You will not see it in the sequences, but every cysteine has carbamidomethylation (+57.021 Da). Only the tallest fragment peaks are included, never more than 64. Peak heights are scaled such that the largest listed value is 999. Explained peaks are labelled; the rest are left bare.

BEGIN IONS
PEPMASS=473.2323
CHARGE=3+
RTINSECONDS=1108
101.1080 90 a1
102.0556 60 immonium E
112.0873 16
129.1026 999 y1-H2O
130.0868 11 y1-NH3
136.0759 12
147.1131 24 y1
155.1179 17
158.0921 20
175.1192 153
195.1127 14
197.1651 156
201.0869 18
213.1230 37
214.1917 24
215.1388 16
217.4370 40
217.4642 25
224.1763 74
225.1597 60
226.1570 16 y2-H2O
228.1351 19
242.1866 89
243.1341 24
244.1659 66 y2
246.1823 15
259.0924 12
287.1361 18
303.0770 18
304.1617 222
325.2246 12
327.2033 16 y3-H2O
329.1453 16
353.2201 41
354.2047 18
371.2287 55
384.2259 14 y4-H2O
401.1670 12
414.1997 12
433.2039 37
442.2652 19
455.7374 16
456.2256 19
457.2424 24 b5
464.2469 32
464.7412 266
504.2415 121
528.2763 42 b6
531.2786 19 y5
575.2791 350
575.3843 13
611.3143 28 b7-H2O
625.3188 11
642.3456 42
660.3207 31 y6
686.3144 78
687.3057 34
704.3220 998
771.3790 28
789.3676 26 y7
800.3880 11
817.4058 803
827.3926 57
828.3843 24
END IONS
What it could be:
1) KAEGAATEEEGTPK (0.90)
PTMs: none
Calculated mass: 1416.6733 Da
Bonds covered: 7 of 13
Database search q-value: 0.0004
From protein: Brain acid soluble protein 1 (BASP1, P80723)

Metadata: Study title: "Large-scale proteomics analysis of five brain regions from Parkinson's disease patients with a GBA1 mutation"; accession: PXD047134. The sample analysed here came from Homo sapiens. The sample was digested using trypsin. The instrument was Q Exactive HF, and the fragmentation method was HCD.